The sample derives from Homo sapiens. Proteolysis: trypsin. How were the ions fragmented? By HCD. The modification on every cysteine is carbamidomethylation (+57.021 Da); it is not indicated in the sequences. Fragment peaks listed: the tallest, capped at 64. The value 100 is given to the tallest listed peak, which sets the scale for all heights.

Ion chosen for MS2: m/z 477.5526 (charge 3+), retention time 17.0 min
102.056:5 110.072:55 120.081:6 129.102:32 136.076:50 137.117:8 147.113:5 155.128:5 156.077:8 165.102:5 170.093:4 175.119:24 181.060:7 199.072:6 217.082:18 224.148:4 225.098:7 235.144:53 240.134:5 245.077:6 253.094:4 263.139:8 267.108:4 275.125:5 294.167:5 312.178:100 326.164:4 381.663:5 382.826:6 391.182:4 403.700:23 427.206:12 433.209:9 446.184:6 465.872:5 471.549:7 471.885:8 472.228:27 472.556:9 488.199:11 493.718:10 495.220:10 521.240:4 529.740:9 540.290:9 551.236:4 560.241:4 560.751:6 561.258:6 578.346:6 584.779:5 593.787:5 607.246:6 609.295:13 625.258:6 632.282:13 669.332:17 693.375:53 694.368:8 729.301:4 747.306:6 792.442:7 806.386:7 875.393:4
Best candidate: DEKN(deam)HHELDHR 0.99
PTMs: deamidation on N4
Formula: C58H87N21O22
Calculated mass: 1429.6335 Da
Intensity explained: 54%
Bonds covered: 9 of 10
Protein's organism: Homo sapiens
Explained peaks: 102.056 = immonium E | 110.072 = immonium H | 175.119 = y1 | 217.082 = a2 | 225.098 = int(N(deam)H-CO) | 245.077 = b2 | 253.094 = int(N(deam)H) | 267.108 = int(HE) | 275.125 = int(HH) | 294.167 = y2-H2O | 312.178 = y2 | 326.164 = y5-H2O^2 | 381.663 = b6^2 | 403.700 = y6^2 | 427.206 = y3 | 446.184 = b7^2 | 471.549 = precursor-H2O^3 | 471.885 = precursor-H2O^3 13C | 472.228 = y7^2 | 488.199 = b4 | 493.718 = b8-H2O^2 | 495.220 = int(HELD) | 529.740 = y8^2 | 540.290 = y4 | 551.236 = b9-H2O^2 | 560.241 = b9^2 | 584.779 = y9-H2O^2 | 593.787 = y9^2 | 607.246 = b5-H2O | 625.258 = b5 | 669.332 = y5 | 806.386 = y6